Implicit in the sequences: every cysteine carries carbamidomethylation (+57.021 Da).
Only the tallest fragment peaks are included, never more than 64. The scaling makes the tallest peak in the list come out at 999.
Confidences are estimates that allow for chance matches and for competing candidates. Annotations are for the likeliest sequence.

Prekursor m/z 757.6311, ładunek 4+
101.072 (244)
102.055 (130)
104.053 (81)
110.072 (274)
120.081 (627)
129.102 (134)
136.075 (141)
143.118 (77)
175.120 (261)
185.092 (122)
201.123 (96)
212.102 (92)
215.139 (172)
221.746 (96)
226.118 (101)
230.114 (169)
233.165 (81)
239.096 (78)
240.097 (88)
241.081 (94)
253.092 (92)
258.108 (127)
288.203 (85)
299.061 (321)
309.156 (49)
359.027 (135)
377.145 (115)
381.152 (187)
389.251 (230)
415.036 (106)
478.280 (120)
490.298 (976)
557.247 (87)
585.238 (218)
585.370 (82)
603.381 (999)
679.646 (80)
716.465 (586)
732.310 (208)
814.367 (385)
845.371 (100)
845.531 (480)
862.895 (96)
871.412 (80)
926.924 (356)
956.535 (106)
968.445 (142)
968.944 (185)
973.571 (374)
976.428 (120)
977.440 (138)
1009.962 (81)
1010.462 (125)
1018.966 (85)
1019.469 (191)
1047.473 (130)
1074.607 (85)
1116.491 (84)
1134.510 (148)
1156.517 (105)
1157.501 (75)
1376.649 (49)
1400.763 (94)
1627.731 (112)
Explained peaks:
603.381 → y5
490.298 → y4
120.081 → immonium F
716.465 → y6
814.367 → b15^2+
973.571 → y8
926.924 → b17^2+
110.072 → immonium H
175.120 → y1
101.072 → immonium Q
389.251 → y3
585.238 → b5
732.310 → b6
1019.469 → b19-NH3^2+
381.152 → GAHD internal
968.944 → b18-NH3^2+
215.139 → LT internal
230.114 → QT internal
1134.510 → b10
968.445 → b18-H2O^2+
977.440 → b18^2+
102.055 → immonium E
1047.473 → b9
258.108 → QE internal
976.428 → b8
478.280 → y8-H2O^2+
377.145 → b3
1627.731 → b15
956.535 → y8-NH3
1156.517 → b21^2+
226.118 → PQ internal
201.123 → SL internal
862.895 → b16^2+
1400.763 → y12
212.102 → QT-H2O internal
253.092 → HD internal
240.097 → QE-H2O internal
557.247 → a5
288.203 → y2
1018.966 → b19-H2O^2+
1074.607 → y9
1116.491 → b10-H2O
585.370 → y5-H2O
104.053 → immonium M
Candidate sequences: {"FNDAHFLMASLGAHDPQTTQELLTTLR": 0.99}
Calculated monoisotopic mass: 3026.4920 Da
Precursor error: +1.1 ppm
Backbone bonds with an ion: 17 of 26
Protein match: Tetratricopeptide repeat protein 38 (TTC38, Q5R3I4)
Position in protein: 331-357
Taxon: Homo sapiens

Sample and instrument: The sample was prepared from Homo sapiens. Conditions of this sample: material: liver tissue; method: LC-MS/MS, Q Exactive HF. MS/MS fragmentation: HCD.